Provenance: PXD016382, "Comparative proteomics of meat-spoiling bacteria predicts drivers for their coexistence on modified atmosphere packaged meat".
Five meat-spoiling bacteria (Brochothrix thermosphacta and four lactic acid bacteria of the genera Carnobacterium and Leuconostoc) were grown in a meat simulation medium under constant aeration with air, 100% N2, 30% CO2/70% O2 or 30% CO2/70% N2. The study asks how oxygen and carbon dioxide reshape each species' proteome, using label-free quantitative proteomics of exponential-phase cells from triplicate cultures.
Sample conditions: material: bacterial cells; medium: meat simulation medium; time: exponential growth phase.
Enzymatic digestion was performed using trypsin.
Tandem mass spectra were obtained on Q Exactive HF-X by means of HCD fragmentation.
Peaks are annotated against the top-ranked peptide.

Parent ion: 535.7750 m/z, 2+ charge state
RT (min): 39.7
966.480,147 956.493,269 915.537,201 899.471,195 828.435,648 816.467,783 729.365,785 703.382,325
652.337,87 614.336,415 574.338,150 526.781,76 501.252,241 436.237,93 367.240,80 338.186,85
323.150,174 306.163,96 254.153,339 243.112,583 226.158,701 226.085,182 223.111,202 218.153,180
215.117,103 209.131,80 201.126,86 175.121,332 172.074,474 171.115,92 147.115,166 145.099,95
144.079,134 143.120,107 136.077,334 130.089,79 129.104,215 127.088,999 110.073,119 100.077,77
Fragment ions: 175.121 [y1] | 338.186 [y2] | 501.252 [y3] | 614.336 [y4] | 729.365 [y5] | 828.435 [y6] | 899.471 [y7] | 956.493 [y8] | 172.074 [b2] | 243.112 [b3] | 226.085 [b3-NH3] | 144.079 [a2] | 215.117 [a3] | 143.120 [internal AV-CO] | 171.115 [internal AV] | 136.077 [immonium Y]
Suggested sequence: NGAVDIYYR
Posterior probability: 99%
Mods: none; Calculated mass: 1069.5193 Da; Precursor mass error: +15.1 ppm; Share of listed intensity explained: 47%; Bond coverage: 8 of 8; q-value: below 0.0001; Neutral mass: 1069.535 Da; Order taken from the database: none